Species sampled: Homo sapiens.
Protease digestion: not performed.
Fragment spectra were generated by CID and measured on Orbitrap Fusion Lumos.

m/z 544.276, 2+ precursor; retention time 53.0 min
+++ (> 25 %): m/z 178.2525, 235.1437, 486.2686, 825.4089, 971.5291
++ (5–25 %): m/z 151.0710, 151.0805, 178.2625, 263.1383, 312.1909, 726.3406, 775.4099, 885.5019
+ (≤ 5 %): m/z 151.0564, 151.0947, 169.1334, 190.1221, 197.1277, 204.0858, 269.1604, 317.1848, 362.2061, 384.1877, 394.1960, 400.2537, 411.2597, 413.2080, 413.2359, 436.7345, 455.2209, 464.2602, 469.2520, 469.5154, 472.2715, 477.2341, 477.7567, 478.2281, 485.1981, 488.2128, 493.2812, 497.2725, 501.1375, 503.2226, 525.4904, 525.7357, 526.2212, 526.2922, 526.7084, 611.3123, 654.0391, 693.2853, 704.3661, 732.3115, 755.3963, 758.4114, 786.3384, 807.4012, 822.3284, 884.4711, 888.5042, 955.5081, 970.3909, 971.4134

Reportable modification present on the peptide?
None.

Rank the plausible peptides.
  YVVDNIDHL	0.99

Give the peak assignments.
ion	m/z
a2	235.1437
b2	263.1383
y2	269.1604
b3	362.2061
y3	384.1877
y7²⁺	413.2080
b4	477.2341
y4	497.2725
y5	611.3123
b6	704.3661
y6	726.3406
y7-H2O	807.4012
y7	825.4089
Another precursor seems to contribute: TPLDEKSLAL (2+), giving b3 312.1909, b8 884.4711, y8 888.5042, b9 955.5081